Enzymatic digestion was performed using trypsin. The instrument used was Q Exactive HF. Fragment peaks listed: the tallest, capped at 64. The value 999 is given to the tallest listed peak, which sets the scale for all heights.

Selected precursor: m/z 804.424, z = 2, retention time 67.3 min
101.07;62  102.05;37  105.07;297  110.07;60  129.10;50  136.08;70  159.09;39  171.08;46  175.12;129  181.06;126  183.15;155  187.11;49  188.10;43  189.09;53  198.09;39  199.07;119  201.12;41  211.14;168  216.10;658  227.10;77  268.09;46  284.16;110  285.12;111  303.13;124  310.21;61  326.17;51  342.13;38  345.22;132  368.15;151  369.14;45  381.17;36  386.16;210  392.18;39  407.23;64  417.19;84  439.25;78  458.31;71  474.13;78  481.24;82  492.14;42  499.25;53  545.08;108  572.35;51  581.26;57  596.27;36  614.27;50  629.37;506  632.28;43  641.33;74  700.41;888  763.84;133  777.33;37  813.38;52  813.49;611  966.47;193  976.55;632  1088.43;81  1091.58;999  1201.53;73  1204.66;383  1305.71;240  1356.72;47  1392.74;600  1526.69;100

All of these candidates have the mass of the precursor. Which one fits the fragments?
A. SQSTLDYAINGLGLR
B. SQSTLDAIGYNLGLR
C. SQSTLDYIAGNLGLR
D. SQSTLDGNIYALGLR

Choose C, SQSTLDYIAGNLGLR.

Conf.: confident
Ions assigned:
mz,ion
101.07,imm. Q
136.08,imm. Y
171.08,int ST-H2O
175.12,y(1)
188.10,a(2)
189.09,int ST
198.09,b(2)-H2O
199.07,b(2)-NH3
216.10,b(2)
285.12,b(3)-H2O
303.13,b(3)
345.22,y(3)
386.16,b(4)-H2O
392.18,int LDY
417.19,int STLD
458.31,y(4)
499.25,b(5)-H2O
572.35,y(5)
614.27,b(6)-H2O
629.37,y(6)
632.28,b(6)
700.41,y(7)
777.33,b(7)-H2O
813.49,y(8)
976.55,y(9)
1091.58,y(10)
1204.66,y(11)
1305.71,y(12)
1392.74,y(13)